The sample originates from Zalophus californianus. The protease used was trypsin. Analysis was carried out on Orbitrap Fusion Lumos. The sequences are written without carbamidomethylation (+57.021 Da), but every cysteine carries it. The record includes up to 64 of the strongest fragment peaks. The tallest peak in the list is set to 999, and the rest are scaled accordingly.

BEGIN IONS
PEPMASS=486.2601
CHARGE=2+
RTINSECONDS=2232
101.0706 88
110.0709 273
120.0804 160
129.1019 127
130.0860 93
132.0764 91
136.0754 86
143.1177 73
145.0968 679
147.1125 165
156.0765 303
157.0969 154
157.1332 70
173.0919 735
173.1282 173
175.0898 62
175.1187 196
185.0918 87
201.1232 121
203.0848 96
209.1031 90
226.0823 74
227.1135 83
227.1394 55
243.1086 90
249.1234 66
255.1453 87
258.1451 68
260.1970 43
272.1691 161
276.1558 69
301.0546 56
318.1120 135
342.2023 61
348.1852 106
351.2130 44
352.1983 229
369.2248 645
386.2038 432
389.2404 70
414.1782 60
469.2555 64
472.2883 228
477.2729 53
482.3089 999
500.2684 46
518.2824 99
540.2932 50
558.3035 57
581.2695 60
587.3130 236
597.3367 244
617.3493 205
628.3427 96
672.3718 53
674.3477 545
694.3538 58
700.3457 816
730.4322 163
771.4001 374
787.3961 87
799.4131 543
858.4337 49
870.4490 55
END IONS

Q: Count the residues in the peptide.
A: It has 9 residues.

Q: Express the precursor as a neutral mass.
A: That works out to 970.506 Da: (m/z − 1.00728) × 2.

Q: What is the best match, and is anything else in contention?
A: LSPSDSLPR
How sure: strong, 90%
Alternative assignments: none in contention

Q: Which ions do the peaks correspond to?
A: a2 173.1282, y1 175.1187, b2 201.1232, y2-17 255.1453, y2 272.1691, y7^2 386.2038, y4 472.2883, y5 587.3130, y6 674.3477, b7 700.3457, y7 771.4001, y8 858.4337
Probably mixed in: NQLVEIEK [z=2] - y1 147.1125, b2 243.1086, y2 276.1558, y3 389.2404, y4 518.2824, y5 617.3493, y6 730.4322